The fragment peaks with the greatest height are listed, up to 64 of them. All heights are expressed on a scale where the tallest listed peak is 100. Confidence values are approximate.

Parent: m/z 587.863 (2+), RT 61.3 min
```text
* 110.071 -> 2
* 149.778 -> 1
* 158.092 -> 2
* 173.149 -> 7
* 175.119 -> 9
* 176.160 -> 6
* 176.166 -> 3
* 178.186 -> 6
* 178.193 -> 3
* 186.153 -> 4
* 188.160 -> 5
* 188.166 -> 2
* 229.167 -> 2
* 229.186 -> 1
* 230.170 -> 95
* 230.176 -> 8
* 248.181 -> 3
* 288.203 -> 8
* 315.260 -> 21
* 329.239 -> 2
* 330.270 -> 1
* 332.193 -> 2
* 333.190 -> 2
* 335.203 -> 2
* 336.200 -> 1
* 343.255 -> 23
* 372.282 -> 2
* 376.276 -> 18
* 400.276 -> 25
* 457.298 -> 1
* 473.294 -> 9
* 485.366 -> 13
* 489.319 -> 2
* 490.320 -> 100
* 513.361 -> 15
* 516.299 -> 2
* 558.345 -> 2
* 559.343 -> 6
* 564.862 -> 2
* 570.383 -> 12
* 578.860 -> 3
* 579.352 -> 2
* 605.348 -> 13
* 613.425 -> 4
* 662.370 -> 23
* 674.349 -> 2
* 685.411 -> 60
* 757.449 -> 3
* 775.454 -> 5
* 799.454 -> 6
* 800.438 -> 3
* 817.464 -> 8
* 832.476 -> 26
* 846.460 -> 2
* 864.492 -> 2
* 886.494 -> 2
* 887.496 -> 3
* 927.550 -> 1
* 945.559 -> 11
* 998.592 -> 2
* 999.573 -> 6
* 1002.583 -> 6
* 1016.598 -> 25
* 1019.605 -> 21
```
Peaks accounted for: 376.28 (y(1) +K(tmt)); 490.32 (y(2) +N); 605.35 (y(3) +N(deam)); 662.37 (y(4) +G); 775.45 (y(5) +L); 832.48 (y(6) +G); 343.26 (b(1) +(tmt)-L); 400.28 (b(2) +G); 513.36 (b(3) +L); 570.38 (b(4) +G); 685.41 (b(5) +N(deam)); 799.45 (b(6) +N); 473.29 (y(2)-NH3); 315.26 (a(1)); 372.28 (a(2)); 485.37 (a(3)); 578.86 (precursor-H2O(2+)); 579.35 (precursor-NH3(2+)); 230.17 (whole tag)
Suggested sequence: (tmt)-LGLGN(deam)NK(tmt) 0.99
Modified residues: a TMT 6/10/11-plex tag on the N-terminus, deamidation on N5 and a TMT 6/10/11-plex tag on K7
Monoisotopic mass: 1173.7123 Da
Explained intensity: 70%
Protein match: Asporin (ASPN, Q9BXN1)
Position in protein: 270-276
Species: Homo sapiens
Observed mass: 1173.711 Da
Residues whose order the peaks leave open: none

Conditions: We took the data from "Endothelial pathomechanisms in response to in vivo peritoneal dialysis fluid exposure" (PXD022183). Source organism: Homo sapiens. Proteins were cut into peptides with trypsin. Measured on Q Exactive (HCD).